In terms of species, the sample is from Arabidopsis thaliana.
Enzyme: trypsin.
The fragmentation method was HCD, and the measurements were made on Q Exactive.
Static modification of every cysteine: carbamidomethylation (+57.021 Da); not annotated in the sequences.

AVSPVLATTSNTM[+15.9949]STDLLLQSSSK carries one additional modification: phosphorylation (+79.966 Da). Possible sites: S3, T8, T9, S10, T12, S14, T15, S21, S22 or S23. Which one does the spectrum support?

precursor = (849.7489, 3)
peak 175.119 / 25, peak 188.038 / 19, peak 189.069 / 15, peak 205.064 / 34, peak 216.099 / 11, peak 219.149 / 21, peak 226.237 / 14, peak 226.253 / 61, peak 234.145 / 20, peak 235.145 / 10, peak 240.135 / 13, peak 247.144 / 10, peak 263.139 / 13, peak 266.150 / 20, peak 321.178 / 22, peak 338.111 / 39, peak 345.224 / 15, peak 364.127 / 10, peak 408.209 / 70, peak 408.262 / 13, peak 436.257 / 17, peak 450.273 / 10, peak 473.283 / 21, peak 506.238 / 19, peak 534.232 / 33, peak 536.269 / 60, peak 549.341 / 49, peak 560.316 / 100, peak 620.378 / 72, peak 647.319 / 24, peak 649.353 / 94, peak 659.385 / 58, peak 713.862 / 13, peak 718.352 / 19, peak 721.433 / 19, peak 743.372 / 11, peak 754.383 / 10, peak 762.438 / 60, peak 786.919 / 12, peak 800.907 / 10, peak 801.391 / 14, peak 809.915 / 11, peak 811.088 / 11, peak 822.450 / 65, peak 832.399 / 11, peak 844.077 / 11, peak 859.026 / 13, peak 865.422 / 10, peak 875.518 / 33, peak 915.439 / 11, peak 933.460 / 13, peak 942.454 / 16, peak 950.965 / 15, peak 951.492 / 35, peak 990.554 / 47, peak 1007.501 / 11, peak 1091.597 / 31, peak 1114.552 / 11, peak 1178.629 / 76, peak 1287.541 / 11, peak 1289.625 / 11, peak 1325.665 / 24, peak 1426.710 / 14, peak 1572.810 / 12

Ion evidence (b3 at 338.111, b5 at 534.232 and b6 at 647.319) fits S3, not T8. S3 accounts for b3 at 338.111, b5 at 534.232 and b6 at 647.319, which T9 cannot do. ion(s): b3 at 338.111, b5 at 534.232 and b6 at 647.319 | fits: S3 | does not fit: S10. AVS[+79.9663]PVLATTSNTM[+15.9949]STDLLLQSSSK, modified at S3.

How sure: 99%
Ions assigned:
216.099 → int NT
234.145 → y2
240.135 → b3-H3PO4
321.178 → y3
338.111 → b3
364.127 → int VS[+79.9663]P
408.209 → y4
436.257 → b5-H3PO4
506.238 → a5
534.232 → b5
536.269 → y5
549.341 → b6-H3PO4
620.378 → b7-H3PO4
647.319 → b6
649.353 → y6
713.862 → y13^2
718.352 → b7
721.433 → b8-H3PO4
762.438 → y7
801.391 → b8-H2O
844.077 → prec-NH3^3
875.518 → y8
915.439 → y17^2
942.454 → y18-NH3^2
950.965 → y18^2
990.554 → y9
1091.597 → y10
1178.629 → y11
1325.665 → y12
1426.710 → y13